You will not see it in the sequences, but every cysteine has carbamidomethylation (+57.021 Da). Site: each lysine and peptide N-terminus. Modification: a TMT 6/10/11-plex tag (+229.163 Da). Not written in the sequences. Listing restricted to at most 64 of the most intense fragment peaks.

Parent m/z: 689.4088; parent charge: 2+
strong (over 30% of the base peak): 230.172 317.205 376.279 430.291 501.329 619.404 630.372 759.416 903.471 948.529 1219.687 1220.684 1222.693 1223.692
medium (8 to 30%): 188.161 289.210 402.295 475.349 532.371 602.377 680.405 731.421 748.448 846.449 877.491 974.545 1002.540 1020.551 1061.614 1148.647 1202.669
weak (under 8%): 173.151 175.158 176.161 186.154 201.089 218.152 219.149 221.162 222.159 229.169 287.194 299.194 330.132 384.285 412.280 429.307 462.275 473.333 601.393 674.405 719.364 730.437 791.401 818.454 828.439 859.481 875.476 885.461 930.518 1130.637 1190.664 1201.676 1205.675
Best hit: SIAEESGVK
Confidence: 99%
Mods: only the fixed ones
Chemical formula: C54[13C]8H106N12[15N]2O20
Calculated mass: 1376.7917 Da
Mass error: +8.2 ppm
Matched intensity: 74%
Backbone bonds with an ion: 8 of 8
From protein: Citrate transporter (Dhaf_1314, B8G252)
Residues: 433-441
Precursor neutral mass: 1376.803 Da
Stretches of unproven order: none
Peak annotations:
376.279: y1
475.349: y2
532.371: y3
619.404: y4
748.448: y5
877.491: y6
948.529: y7
1061.614: y8
317.205: b1
430.291: b2
501.329: b3
630.372: b4
759.416: b5
846.449: b6
903.471: b7
1002.540: b8
601.393: y4-H2O
602.377: y4-NH3
730.437: y5-H2O
731.421: y5-NH3
859.481: y6-H2O
930.518: y7-H2O
412.280: b2-H2O
828.439: b6-H2O
885.461: b7-H2O
289.210: a1
402.295: a2
473.333: a3
818.454: a6
875.476: a7
974.545: a8
680.405: p-H2O++
201.089: internal AE
330.132: internal AEE
230.172: whole tag

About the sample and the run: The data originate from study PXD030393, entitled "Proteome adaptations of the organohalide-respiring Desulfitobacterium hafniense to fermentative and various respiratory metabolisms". The sample was prepared from Desulfitobacterium hafniense DCB-2. Sample details: strain: DCB-2; material: cells; extract: OFF-Gel peptide fraction; fraction: 02. The proteins were cleaved with trypsin. Instrument used: Orbitrap Fusion Lumos. Fragmentation used: HCD.